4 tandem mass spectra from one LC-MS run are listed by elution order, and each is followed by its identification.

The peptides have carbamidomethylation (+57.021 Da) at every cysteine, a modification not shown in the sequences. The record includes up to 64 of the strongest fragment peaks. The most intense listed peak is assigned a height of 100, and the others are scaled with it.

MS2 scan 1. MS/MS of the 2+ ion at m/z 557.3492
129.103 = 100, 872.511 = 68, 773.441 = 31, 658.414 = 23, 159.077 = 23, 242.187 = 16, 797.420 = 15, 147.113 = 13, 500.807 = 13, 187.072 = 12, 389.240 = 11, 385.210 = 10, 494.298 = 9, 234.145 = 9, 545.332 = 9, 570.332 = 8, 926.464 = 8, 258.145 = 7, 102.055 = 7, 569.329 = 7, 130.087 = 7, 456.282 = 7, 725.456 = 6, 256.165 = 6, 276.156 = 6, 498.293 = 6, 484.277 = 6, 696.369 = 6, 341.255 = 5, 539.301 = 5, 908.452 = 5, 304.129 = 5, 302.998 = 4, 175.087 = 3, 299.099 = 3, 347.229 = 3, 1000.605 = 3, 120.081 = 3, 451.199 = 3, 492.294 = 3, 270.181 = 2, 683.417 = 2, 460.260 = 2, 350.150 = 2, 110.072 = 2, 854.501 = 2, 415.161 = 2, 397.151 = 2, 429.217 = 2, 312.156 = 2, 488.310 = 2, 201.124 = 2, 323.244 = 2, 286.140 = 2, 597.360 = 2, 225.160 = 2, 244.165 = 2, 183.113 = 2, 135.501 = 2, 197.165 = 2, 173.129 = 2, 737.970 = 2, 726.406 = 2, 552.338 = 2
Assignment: LKVDLGVLQ(deam)K
Conf.: 0.99
From protein: BPI fold-containing family A member 2 (BPIFA2, Q96DR5)
Taxon: Homo sapiens
Observed mass: 1112.684 Da
Order not shown by the fragments: none
Matched peaks:
129.103: y1-H2O
130.087: y1-NH3
147.113: y1
225.160: b2-NH3
242.187: b2
258.145: y2-H2O
270.181: LGV internal
276.156: y2
286.140: DLG internal
323.244: b3-H2O
341.255: b3
385.210: VDLG internal
389.240: y3
456.282: b4
488.310: y4
492.294: y9-NH3^2
500.807: y9^2
545.332: y5
552.338: b5-NH3
658.414: y6
725.456: b7
773.441: y7
854.501: y8-H2O
872.511: y8
1000.605: y9

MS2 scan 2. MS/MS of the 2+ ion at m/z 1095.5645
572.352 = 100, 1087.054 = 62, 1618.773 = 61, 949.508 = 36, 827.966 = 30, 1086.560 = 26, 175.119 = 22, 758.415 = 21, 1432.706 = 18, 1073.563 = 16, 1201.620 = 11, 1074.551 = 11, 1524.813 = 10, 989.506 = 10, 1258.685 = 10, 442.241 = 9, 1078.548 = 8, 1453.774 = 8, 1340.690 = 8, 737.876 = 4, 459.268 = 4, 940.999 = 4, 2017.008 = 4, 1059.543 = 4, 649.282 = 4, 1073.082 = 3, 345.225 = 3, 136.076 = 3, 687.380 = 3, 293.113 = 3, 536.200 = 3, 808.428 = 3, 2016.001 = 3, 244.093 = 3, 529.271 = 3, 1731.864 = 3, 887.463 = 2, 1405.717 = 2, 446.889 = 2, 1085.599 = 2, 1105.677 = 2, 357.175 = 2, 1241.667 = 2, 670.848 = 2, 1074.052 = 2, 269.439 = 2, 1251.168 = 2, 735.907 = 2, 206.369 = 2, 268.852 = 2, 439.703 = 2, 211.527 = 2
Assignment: YENELALRQSVEADINGLR
Conf.: 0.99
From protein: Keratin, type I cytoskeletal 13 (KRT13, P13646)
Taxon: Homo sapiens
Observed mass: 2189.114 Da
Order not shown by the fragments: Y1-E2, N3-E4, L7-R8, S10-V11, G17-L18
Matched peaks:
136.076: immonium Y
175.119: y1
244.093: EN internal
293.113: b2
345.225: y3
357.175: NEL internal
442.241: y4-NH3
459.268: y4
536.200: b4
572.352: y5
649.282: b5
670.848: y12-NH3^2
687.380: y6
735.907: y13^2
758.415: y7
827.966: y15^2
887.463: y8
940.999: y17-NH3^2
949.508: y17^2
989.506: b8
1073.563: y10
1086.560: parent-H2O^2
1087.054: parent-NH3^2
1201.620: y11
1340.690: y12-NH3
1432.706: b12
1453.774: y13-NH3
1524.813: y14-NH3
1618.773: b14
1731.864: b15
2016.001: b18
2017.008: b18 M+1

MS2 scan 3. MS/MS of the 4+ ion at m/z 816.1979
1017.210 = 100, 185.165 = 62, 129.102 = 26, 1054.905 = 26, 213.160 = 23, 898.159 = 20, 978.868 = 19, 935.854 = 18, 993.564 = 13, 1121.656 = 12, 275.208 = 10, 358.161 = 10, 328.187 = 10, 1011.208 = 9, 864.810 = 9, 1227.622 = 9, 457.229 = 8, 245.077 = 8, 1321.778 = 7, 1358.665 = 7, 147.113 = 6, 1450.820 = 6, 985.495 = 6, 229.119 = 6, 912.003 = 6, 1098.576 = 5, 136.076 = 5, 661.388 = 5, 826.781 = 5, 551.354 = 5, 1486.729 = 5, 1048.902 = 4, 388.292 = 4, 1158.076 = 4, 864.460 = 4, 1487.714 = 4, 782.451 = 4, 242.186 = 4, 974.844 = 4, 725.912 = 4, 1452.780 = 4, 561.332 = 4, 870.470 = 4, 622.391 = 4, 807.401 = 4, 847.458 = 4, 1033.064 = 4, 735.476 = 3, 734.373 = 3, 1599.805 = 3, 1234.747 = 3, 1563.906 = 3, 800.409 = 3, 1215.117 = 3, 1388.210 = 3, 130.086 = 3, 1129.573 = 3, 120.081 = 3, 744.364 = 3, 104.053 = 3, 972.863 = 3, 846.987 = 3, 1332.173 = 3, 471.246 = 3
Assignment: VLDELTLARADLEMQIESLKEELAYLKK
Conf.: 0.99
From protein: Keratin, type I cytoskeletal 14 (KRT14, P02533)
Taxon: Homo sapiens
Observed mass: 3260.762 Da
Order not shown by the fragments: T6-L7, A8-D11, L12-E13, M14-Q15
Matched peaks:
104.053: immonium M
129.102: y1-H2O
130.086: y1-NH3
136.076: immonium Y
147.113: y1
185.165: a2
213.160: b2
229.119: LD internal
242.186: LK internal
245.077: DE internal
275.208: y2
328.187: b3
358.161: LDE internal
388.292: y3
457.229: b4
471.246: LDEL internal
551.354: y4
561.332: y9^2
622.391: y5
661.388: y11^2
725.912: y12^2
735.476: y6
782.451: y13^2
826.781: y21^3
898.159: y23^3
912.003: y15^2
935.854: y24^3
978.868: y25^3
993.564: y8
1017.210: y26^3
1033.064: y17^2
1054.905: y27^3
1121.656: y9
1234.747: y10
1321.778: y11
1450.820: y12
1563.906: y13

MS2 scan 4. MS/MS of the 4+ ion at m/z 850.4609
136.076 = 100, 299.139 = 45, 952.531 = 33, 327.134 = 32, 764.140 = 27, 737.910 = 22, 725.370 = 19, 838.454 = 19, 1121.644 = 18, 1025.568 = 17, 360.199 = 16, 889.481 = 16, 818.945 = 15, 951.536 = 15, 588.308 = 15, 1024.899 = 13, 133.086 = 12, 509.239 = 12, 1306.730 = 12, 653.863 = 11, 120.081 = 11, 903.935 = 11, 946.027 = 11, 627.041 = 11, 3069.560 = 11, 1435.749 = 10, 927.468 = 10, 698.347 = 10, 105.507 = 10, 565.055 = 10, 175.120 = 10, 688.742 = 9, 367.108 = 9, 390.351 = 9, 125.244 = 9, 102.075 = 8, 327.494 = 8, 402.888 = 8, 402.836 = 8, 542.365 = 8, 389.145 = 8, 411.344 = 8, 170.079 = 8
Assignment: YYSIIEDLRNQIIAATVENAGIILHIDNAR
Conf.: 0.90
From protein: Keratin, type I cytoskeletal 24 (KRT24, Q2M2I5)
Taxon: Homo sapiens
Observed mass: 3397.814 Da
Order not shown by the fragments: S3-Q11, A14-E18, N19-A20, G21-I22, I26-D27, N28-A29
Matched peaks:
136.076: immonium Y
175.120: y1
299.139: a2
327.134: b2
360.199: y3
509.239: b4-H2O
588.308: y5
653.863: y12^2
698.347: b11^2
725.370: y6
838.454: y7
889.481: y17^2
946.027: y18^2
951.536: y8
1024.899: y28^3
1121.644: y10
1306.730: y12

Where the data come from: In terms of species, the sample is from Homo sapiens. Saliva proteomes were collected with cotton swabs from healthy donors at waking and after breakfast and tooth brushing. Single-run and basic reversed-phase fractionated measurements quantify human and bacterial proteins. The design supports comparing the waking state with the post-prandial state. Sample conditions: material: saliva; clinical group: healthy. Digested with trypsin. Acquired with HCD fragmentation.